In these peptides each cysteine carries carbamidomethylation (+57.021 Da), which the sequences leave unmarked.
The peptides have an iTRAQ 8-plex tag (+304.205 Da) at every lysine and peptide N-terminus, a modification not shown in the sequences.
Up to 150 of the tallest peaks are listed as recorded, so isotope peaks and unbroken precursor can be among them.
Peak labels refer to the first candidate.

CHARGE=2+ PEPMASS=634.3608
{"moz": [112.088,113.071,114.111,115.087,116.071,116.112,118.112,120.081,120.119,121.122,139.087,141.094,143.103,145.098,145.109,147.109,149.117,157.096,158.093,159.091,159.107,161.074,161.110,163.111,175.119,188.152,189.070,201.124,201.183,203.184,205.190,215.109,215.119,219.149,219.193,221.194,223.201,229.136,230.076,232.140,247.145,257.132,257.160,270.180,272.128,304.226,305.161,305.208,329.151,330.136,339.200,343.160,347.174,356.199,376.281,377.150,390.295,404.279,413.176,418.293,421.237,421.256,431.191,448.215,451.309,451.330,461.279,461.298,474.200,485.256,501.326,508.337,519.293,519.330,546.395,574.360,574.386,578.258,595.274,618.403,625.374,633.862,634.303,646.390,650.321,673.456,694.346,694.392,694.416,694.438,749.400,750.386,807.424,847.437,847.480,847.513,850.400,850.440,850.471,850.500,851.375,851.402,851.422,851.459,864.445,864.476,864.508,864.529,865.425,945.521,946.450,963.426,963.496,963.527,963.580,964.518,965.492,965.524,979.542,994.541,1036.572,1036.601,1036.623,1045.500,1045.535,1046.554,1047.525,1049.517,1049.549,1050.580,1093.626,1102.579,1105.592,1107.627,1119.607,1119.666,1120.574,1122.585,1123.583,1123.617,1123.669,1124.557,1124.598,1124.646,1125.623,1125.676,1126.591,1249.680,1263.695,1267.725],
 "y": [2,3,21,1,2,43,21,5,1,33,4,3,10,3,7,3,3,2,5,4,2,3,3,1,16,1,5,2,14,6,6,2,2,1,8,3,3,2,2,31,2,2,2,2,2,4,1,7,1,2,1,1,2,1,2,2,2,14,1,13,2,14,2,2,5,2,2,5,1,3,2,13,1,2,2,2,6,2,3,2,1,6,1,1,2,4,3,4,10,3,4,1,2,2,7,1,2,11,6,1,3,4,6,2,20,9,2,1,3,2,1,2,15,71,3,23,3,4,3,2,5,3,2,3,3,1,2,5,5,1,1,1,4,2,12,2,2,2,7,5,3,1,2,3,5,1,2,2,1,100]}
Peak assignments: 175.119 = y1 +R | 232.140 = y2 +G | 448.215 = y4 +TD | 595.274 = y5 +F | 694.346 = y6 +V | 807.424 = y7 +I | 864.445 = y8 +G | 404.279 = b1 +V | 461.298 = b2 +G | 574.386 = b3 +I | 673.456 = b4 +V | 1036.601 = b7 +FTD | 1093.626 = b8 +G | 158.093 = y1-NH3 | 215.109 = y2-NH3 | 329.151 = y3-H2O | 330.136 = y3-NH3 | 431.191 = y4-NH3 | 578.258 = y5-NH3 | 847.437 = y8-NH3 | 376.281 = a1 | 546.395 = a3 | 1267.725 = parent | 112.088 = immonium R-NH3 | 114.111 = reporter ion | 116.112 = reporter ion | 118.112 = reporter ion | 120.119 = reporter ion | 121.122 = reporter ion
Top candidate: VGIVFTDGR (80%); or VGLVFTDGR (15%)

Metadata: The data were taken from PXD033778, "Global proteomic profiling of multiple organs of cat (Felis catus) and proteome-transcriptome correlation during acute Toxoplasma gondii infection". The biological source of the sample is Felis catus. Cleaved with trypsin. Instrument of acquisition: TripleTOF 5600.